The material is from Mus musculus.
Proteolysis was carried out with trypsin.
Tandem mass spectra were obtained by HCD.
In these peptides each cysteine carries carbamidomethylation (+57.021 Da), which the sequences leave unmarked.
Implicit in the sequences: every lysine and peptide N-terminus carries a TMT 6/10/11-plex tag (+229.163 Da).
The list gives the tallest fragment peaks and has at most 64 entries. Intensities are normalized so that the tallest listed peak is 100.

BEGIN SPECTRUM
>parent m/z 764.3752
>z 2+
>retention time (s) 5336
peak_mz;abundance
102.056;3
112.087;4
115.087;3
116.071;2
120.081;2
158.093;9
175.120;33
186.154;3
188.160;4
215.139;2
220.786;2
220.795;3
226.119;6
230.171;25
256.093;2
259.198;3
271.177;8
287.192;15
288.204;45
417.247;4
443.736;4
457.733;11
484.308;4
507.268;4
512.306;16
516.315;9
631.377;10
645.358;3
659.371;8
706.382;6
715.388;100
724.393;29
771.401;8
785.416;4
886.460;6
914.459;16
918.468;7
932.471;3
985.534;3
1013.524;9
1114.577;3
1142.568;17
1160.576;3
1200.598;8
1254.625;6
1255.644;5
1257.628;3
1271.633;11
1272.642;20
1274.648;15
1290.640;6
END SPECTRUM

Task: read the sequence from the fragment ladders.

Neutral mass 1526.736 Da (precursor m/z 764.3752, 2+).

The y-ion series, read from the C-terminus, with a start of 19.018 (water plus a proton):
y1 175.120: +156.102 = R
y2 288.204: +113.084 = L/I
y3 417.247: +129.043 = E
y4 516.315: +99.068 = V
y5 645.358: +129.043 = E
Intact peptide (MH+) less the final y ion: 882.39 = a stretch that the mass alone does not identify

b ions read from the N-terminal end; the starting point is a proton (1.007):
b1 287.192: +286.185 = G with the terminal +229.16
b3 512.306: +225.114 = a mass that would fit P + Q
b4 659.371: +147.065 = F

The complement of y 645.358 lies 224.02 from b 659.371: a stretch that the mass alone does not identify

Result: G(225.114 Da)F(224.02 Da)EVELR, incomplete where a mass is shown. I and L are not distinguished.

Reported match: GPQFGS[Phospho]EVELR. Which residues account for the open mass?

PQ accounts for the 225.114 gap (calc. 225.111).
GS[Phospho] accounts for the 224.02 gap (calc. 224.020).
Total: 1526.733 Da calculated, 1526.736 Da from the precursor.

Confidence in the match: very strong
Annotation:
- p-H3PO4(2+), 715.388
- y2, 288.204
- y1, 175.120
- intact tag, 230.171
- b9-H3PO4, 1142.568
- b7-H3PO4, 914.459
- b3, 512.306
- b1, 287.192
- a4, 631.377
- y4, 516.315
- y1-NH3, 158.093
- b8-H3PO4, 1013.524
- y2-NH3, 271.177
- y7-H3PO4, 771.401
- b4, 659.371
- y8-H3PO4, 918.468
- int. PQ, 226.119
- b10-H3PO4, 1255.644
- immonium R-NH3, 112.087
- a3, 484.308
- y3, 417.247
- b6-H3PO4, 785.416
- y5, 645.358
- a1, 259.198
- immonium E, 102.056
- immonium F, 120.081